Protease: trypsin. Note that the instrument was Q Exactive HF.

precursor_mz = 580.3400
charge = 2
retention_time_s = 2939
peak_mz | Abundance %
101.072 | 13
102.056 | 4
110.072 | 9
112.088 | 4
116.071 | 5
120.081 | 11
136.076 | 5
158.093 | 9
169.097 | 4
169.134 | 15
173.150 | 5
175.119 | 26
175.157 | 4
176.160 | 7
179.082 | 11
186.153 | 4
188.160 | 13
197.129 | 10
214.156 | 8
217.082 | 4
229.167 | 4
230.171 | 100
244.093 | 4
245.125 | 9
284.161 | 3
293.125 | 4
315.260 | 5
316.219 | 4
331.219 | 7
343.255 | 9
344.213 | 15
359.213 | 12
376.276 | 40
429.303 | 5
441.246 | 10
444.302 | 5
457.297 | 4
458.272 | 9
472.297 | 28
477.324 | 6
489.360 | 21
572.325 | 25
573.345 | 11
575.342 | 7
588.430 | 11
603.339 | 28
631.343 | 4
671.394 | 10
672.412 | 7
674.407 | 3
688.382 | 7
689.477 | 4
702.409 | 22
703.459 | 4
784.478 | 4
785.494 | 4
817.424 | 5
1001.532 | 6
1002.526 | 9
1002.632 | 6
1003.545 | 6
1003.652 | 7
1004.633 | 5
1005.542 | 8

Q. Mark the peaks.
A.
m/z 175.119: y1
m/z 458.272: y4
m/z 688.382: y6
m/z 817.424: y7
m/z 343.255: b1
m/z 472.297: b2
m/z 603.339: b3
m/z 702.409: b4
m/z 158.093: y1-NH3
m/z 245.125: y2-NH3
m/z 441.246: y4-NH3
m/z 315.260: a1
m/z 444.302: a2
m/z 575.342: a3
m/z 674.407: a4
m/z 284.161: int(PVS)
m/z 102.056: imm(E)
m/z 112.088: imm(R-NH3)
m/z 230.171: intact tag

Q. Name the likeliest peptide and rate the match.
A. [+229.1629]-LEMVPVSR [0.98]

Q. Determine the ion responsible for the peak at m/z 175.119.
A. Ion y1 is the peak at m/z 175.119: the last residue (R), charge 1+.